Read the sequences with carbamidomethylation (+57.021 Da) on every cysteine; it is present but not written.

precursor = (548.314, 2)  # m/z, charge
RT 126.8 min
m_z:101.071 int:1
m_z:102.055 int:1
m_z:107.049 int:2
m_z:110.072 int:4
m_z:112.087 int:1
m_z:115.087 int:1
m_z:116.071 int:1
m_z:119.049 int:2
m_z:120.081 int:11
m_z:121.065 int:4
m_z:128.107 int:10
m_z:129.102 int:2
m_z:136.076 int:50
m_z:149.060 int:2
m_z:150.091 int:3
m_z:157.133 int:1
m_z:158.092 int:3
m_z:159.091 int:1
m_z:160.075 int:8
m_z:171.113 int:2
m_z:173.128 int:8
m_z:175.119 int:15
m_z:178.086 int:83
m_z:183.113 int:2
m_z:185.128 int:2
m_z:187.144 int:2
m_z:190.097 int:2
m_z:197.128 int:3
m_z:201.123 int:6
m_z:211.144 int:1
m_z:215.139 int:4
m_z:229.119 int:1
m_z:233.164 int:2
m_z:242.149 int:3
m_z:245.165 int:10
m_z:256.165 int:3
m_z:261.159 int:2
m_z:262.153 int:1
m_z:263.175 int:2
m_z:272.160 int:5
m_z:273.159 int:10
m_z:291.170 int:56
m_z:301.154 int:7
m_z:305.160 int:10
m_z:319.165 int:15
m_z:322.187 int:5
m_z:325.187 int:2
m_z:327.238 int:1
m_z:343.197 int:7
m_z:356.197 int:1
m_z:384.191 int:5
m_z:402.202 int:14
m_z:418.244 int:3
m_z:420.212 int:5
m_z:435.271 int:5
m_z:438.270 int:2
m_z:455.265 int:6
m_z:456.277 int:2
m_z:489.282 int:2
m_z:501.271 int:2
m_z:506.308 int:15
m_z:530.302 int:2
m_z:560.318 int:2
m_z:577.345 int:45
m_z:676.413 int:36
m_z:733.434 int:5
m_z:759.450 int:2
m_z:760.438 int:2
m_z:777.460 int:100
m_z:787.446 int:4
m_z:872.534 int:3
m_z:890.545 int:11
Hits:
1) [Acetyl]-YLTVAAIFR | 99%
Mods: acetylation on the N-terminus
Share of listed intensity explained: 85%
Neutral mass: 1094.613 Da
Stretches of unproven order: none
Labelled peaks: R-NH3 immonium 112.087; F immonium 120.081; Y immonium 136.076; AI-CO internal 157.133; y1-NH3+ 158.092; VA internal 171.113; TV-CO internal 173.128; y1+ 175.119; a1+ 178.086; TV-H2O internal 183.113; AI internal 185.128; LT-CO internal 187.144; LT-H2O internal 197.128; TV internal 201.123; LT internal 215.139; IF-CO internal 233.164; VAA internal 242.149; AAI internal 256.165; IF internal 261.159; TVA internal 272.160; a2+ 291.170; b2-H2O+ 301.154; y2-NH3+ 305.160; b2+ 319.165; y2+ 322.187; TVAA internal 343.197; b3-H2O+ 402.202; y3-NH3+ 418.244; b3+ 420.212; y3+ 435.271; y4-NH3+ 489.282; b4-H2O+ 501.271; y4+ 506.308; y5-NH3+ 560.318; y5+ 577.345; y6+ 676.413; y7-H2O+ 759.450; y7-NH3+ 760.438; y7+ 777.460; y8-H2O+ 872.534; y8+ 890.545

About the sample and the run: Sample source (organism): Homo sapiens. Sample conditions: strain: SH-SY5Y; material: cells; genotype: tetracycline-inducible TrkA expression, induced; treatment: NGF, unstimulated control (SILAC mix); method: Q Exactive, triple SILAC labelling; extract: whole proteome, fractionated; silac time points: 0, 24, 48 h; fraction: F6. The protease here was trypsin. The fragments were produced by HCD.